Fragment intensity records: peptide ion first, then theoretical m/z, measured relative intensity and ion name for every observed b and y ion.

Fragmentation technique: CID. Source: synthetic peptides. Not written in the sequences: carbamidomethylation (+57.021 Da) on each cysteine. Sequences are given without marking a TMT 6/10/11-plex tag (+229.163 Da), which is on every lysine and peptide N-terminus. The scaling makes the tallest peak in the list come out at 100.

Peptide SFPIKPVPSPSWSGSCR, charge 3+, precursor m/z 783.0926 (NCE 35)
614.397 100 b(7)^2
516.336 96 b(5)^2
1120.484 78 y(10)
1316.605 29 y(12)
942.504 28 y(15)^2
936.399 19 y(8)
464.271 16 b(2)
706.439 13 b(9)^2
1016.038 12 y(16)^2
564.863 10 b(6)^2
674.407 9 b(4)
317.202 8 b(1)
1087.079 8 b(16)^2
376.661 7 y(6)^2
837.435 7 y(13)^2
754.966 6 b(10)^2
1227.786 6 b(7)
560.746 5 y(10)^2
566.235 5 y(5)
1031.665 5 b(5)
468.703 4 y(8)^2
561.323 4 b(3)
893.977 4 y(14)^2
1023.431 4 y(9)
662.923 3 b(8)^2
798.482 3 b(11)^2
839.346 3 y(7)
891.521 3 b(12)^2
935.037 3 b(13)^2
479.203 2 y(4)
963.548 2 b(14)^2
1007.064 2 b(15)^2
1219.552 2 y(11)
1411.871 2 b(9)
610.280 1 y(11)^2
658.806 1 y(12)^2

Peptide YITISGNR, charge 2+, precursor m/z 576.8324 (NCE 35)
760.431 100 y(7)
393.234 83 b(1)
647.347 68 y(6)
720.449 66 b(4)
506.318 57 b(2)
978.546 53 b(7)
607.365 52 b(3)
807.481 48 b(5)
546.299 37 y(5)
433.215 23 y(4)
864.503 23 b(6)
175.119 15 y(1)
346.183 9 y(3)
289.162 2 y(2)
273.653 1 y(5)^2

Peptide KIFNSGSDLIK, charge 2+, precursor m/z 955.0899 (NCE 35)
1307.736 100 b(8)
602.444 75 y(3)
1533.904 53 b(10)
587.428 36 b(1)
1322.752 33 y(10)
376.276 32 y(1)
1209.668 30 y(9)
654.372 21 b(8)^2
710.914 20 b(9)^2
700.512 19 b(2)
1420.820 15 b(9)
1062.599 14 y(8)
847.581 12 b(3)
489.360 11 y(2)
861.524 11 y(6)
961.624 11 b(4)
767.456 10 b(10)^2
948.556 8 y(7)
1192.709 7 b(7)
553.342 6 b(6)^2
717.471 6 y(4)
1048.656 6 b(5)
804.503 5 y(5)
1105.677 5 b(6)
605.337 2 y(9)^2
661.880 2 y(10)^2
596.858 1 b(7)^2

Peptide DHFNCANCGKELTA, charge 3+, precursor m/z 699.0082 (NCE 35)
624.758 100 b(8)^2
544.743 86 b(7)^2
629.324 71 b(3)
452.203 67 b(5)^2
831.898 62 b(10)^2
847.509 57 y(6)
372.187 38 b(4)^2
487.721 38 b(6)^2
896.419 38 b(11)^2
1007.539 38 y(7)
482.256 29 b(2)
743.367 29 b(4)
952.961 29 b(12)^2
974.435 29 b(6)
1121.582 29 y(8)
653.269 19 b(9)^2
676.829 19 y(10)^2
1088.478 19 b(7)
345.197 14 b(1)
790.487 14 y(5)
504.273 10 y(7)^2
561.295 10 y(8)^2
903.398 10 b(5)
1192.619 10 y(9)
733.850 5 y(11)^2

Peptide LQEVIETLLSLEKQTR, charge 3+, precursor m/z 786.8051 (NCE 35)
699.424 100 b(4)
1092.648 71 b(15)^2
1090.642 69 y(7)
1008.581 65 y(15)^2
600.355 60 b(3)
812.508 54 b(5)
941.551 48 b(6)
880.030 46 y(13)^2
1042.598 46 b(7)
709.432 42 y(10)^2
1203.726 40 y(8)
830.496 33 y(12)^2
890.526 31 y(5)
944.551 31 y(14)^2
381.245 27 y(4)^2
471.313 27 b(2)
761.483 27 y(4)
978.095 25 b(13)^2
1003.610 25 y(6)
343.254 19 b(1)
602.367 17 y(8)^2
545.825 15 y(7)^2
773.954 15 y(11)^2
1268.766 12 b(9)
658.909 10 y(9)^2
1155.682 10 b(8)
1316.810 10 y(9)
1417.858 10 y(10)
1546.900 8 y(11)
502.309 6 y(6)^2
1597.925 6 b(12)
404.225 4 y(3)
445.766 4 y(5)^2
1355.798 4 b(10)
1659.984 4 y(12)
276.167 2 y(2)

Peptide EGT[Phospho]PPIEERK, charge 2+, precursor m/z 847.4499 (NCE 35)
1097.652 100 y(7)
790.462 8 y(4)
549.329 4 y(7)^2
597.248 4 b(3)
661.419 4 y(3)
359.213 2 b(1)
532.377 2 y(2)
1033.480 2 b(7)
376.276 1 y(1)
416.234 1 b(2)
668.347 1 y(9)^2
1162.523 1 b(8)

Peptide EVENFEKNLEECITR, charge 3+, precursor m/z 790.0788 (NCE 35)
845.956 100 b(10)^2
696.379 86 y(9)^2
724.893 85 b(8)^2
910.478 84 b(11)^2
1097.559 77 b(14)^2
1005.512 67 y(14)^2
781.435 51 b(9)^2
891.456 48 y(12)^2
977.478 47 b(6)
667.871 43 b(7)^2
678.324 38 y(5)
990.493 35 b(12)^2
587.324 33 b(3)
549.281 32 y(4)
955.978 30 y(13)^2
701.367 28 b(4)
359.213 25 b(1)
1047.035 22 b(13)^2
1034.494 21 y(8)
834.435 20 y(11)^2
807.367 17 y(6)
848.435 17 b(5)
920.451 16 y(7)
458.281 13 b(2)
760.901 7 y(10)^2
276.167 3 y(2)
389.251 3 y(3)
1391.751 3 y(9)
1520.794 2 y(10)
1448.779 1 b(8)
1561.863 1 b(9)

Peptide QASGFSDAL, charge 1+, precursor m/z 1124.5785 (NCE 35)
922.447 100 b(7)
993.484 34 b(8)
720.388 18 b(5)
807.420 11 b(6)
429.266 8 b(2)
516.298 8 b(3)
573.319 8 b(4)
358.229 7 b(1)

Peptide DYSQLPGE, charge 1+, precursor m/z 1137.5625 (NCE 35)
836.435 100 b(5)
723.351 56 b(4)
595.292 7 b(3)
508.260 4 b(2)
990.509 4 b(7)
933.488 3 b(6)
345.197 2 b(1)

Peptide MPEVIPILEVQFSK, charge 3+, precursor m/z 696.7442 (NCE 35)
463.308 100 y(2)
376.276 86 y(1)
799.459 72 b(5)
610.376 69 y(3)
738.435 48 y(4)
645.387 24 y(9)^2
686.374 13 b(4)
966.546 11 y(6)
1009.595 11 b(7)
837.503 10 y(5)
1122.679 8 b(8)
1251.722 8 b(9)
361.211 7 b(1)
540.319 7 y(7)^2
1350.790 7 b(10)
419.255 6 y(5)^2
369.721 3 y(4)^2
483.777 3 y(6)^2
587.306 3 b(3)
815.984 2 y(12)^2
596.861 1 y(8)^2
1079.630 1 y(7)

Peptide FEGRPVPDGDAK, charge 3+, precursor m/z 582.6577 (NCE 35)
564.306 100 b(8)^2
619.361 33 y(4)
447.313 18 y(2)
650.330 16 b(10)^2
620.846 12 y(10)^2
506.281 7 b(2)
563.303 5 b(3)
416.224 4 y(6)^2
562.340 4 y(3)
831.441 4 y(6)
360.206 3 b(4)^2
376.276 3 y(1)
458.266 3 b(6)^2
685.367 3 y(11)^2
377.239 2 b(1)
506.793 1 b(7)^2
592.817 1 b(9)^2
719.404 1 b(4)
734.388 1 y(5)
1027.562 1 y(8)

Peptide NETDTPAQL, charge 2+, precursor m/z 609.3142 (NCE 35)
790.378 100 b(5)
428.250 42 y(4)
958.468 13 b(7)
689.330 7 b(4)
529.298 6 y(5)
260.160 4 y(2)
574.303 2 b(3)
473.256 1 b(2)

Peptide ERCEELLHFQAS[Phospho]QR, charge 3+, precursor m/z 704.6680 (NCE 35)
648.832 100 b(8)^2
580.303 73 b(7)^2
722.366 53 b(9)^2
1066.483 49 y(8)
786.396 44 b(10)^2
654.808 37 y(10)^2
467.219 32 b(5)^2
523.761 24 b(6)^2
303.178 23 y(2)
1159.598 22 b(7)
675.345 21 b(3)
816.340 19 y(6)
969.443 19 b(13)^2
953.399 18 y(7)
821.914 17 b(11)^2
402.697 16 b(4)^2
719.330 16 y(11)^2
804.387 15 b(4)
541.213 14 y(4)
933.430 14 b(5)
590.287 12 y(9)^2
359.213 9 b(1)
669.272 9 y(5)
515.314 8 b(2)
905.413 8 b(12)^2
1046.514 6 b(6)
470.176 5 y(3)
477.203 5 y(7)^2
799.345 5 y(12)^2
533.745 4 y(8)^2
877.396 4 y(13)^2
1179.567 4 y(9)
235.592 3 y(3)^2
338.176 2 b(3)^2
1296.657 1 b(8)
1308.610 1 y(10)

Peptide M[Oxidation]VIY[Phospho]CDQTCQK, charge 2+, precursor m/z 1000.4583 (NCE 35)
893.471 100 y(5)
1107.445 58 b(6)
1411.558 28 y(8)
1524.643 25 y(9)
1168.529 22 y(7)
1624.641 20 b(10)
1623.711 18 y(10)
376.276 17 y(1)
664.365 17 y(3)
765.413 17 y(4)
377.206 15 b(1)
476.274 13 b(2)
589.358 12 b(3)
832.388 12 b(4)
1008.498 9 y(6)
1235.504 8 b(7)
504.334 7 y(2)
1336.552 2 b(8)
1496.582 2 b(9)
762.825 1 y(9)^2